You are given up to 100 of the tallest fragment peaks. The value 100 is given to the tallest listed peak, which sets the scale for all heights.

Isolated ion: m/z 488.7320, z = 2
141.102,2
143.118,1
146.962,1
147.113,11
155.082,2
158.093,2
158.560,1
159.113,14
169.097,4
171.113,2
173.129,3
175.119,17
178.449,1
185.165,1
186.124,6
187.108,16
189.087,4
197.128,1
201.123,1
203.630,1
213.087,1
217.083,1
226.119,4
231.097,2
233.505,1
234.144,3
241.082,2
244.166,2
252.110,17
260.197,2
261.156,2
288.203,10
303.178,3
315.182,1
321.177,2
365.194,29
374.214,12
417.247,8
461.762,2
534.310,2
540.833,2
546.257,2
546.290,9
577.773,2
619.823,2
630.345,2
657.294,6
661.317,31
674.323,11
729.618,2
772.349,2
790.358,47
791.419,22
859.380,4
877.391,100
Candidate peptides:
#1 VSEDEELR [very strong, 99%]
Modifications: none
Calculated mass: 975.4509 Da
Error: -1.5 ppm
Protein: Tudor and KH domain-containing protein (Tdrkh, Q80VL1)
Position in protein: 194-201
Organism: Mus musculus
Residues whose order the peaks leave open: none
Fragment assignments: y7 at 877.39; y6 at 790.36; y5 at 661.32; y1 at 175.12; b2 at 187.11; a2 at 159.11; y2 at 288.20; y4 at 546.29; y3 at 417.25; y7-18 at 859.38; b2-18 at 169.10; int. SE-28 at 189.09; y6-18 at 772.35; y1-17 at 158.09; int. SE at 217.08

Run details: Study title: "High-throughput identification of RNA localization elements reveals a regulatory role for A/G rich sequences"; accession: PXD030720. The sample under study is from Mus musculus. The study identifies RNA sequence elements in mouse 3′ UTRs that direct transcripts to neurites, using a massively parallel reporter assay in neuronal cell lines. Proteins binding the identified localization elements were found by pull-down with desthiobiotinylated RNA probes from lysates of differentiated CAD or N2a cells, followed by LC-MS/MS. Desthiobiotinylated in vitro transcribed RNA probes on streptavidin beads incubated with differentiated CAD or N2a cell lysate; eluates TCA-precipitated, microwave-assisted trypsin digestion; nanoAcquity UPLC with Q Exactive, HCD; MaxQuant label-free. Digestion: trypsin. The instrument used was Q Exactive HF. Charge deconvolution was applied to those fragments whose charge was readable.